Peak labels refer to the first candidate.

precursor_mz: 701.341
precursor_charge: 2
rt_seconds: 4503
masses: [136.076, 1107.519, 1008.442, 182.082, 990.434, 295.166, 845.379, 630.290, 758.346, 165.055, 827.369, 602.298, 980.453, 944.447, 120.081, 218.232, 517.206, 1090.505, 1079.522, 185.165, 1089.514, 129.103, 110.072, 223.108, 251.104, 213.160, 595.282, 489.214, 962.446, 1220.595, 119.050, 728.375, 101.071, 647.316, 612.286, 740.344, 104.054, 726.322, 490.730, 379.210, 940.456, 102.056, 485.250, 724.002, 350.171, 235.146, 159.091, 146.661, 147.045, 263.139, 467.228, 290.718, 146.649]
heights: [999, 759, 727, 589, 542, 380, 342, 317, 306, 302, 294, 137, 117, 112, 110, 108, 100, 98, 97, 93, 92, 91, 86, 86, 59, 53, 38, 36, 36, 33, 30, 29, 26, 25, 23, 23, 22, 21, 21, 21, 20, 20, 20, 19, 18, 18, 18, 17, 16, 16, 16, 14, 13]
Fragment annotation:
182.082,y1 +Y
295.166,y2 +I
517.206,b4
630.290,b5 +L
758.346,b6 +Q
845.379,b7 +S
1008.442,b8 +Y
1107.519,b9 +V
1220.595,b10 +I
740.344,b6-H2O
827.369,b7-H2O
990.434,b8-H2O
602.298,a5
980.453,a8
1079.522,a9
185.165,int. VI-CO
213.160,int. VI
223.108,int. SY-CO
235.146,int. YV-CO
251.104,int. SY
263.139,int. YV
350.171,int. SYV
379.210,int. HLQ
467.228,int. TDHL
101.071,immonium Q
110.072,immonium H
136.076,immonium Y
Assignment: YTDHLQSYVIY, very strong, 99%
PTMs: none
Elemental formula: C66H92N14O20
Calculated mass: 1400.6612 Da
Intensity explained: 82%
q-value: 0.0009
Protein match: Exocyst complex component 1 (EXOC1, Q9NV70)
Protein positions: 759-769
Precursor neutral mass: 1400.667 Da
Order taken from the database: Y1-H4

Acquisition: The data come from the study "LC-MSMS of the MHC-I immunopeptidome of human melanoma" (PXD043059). The biological material was derived from Homo sapiens. The sample: extract: MHC class I immunoprecipitated peptides. The samples were not digested with a protease. Measurements were performed with orbitrap as the instrument.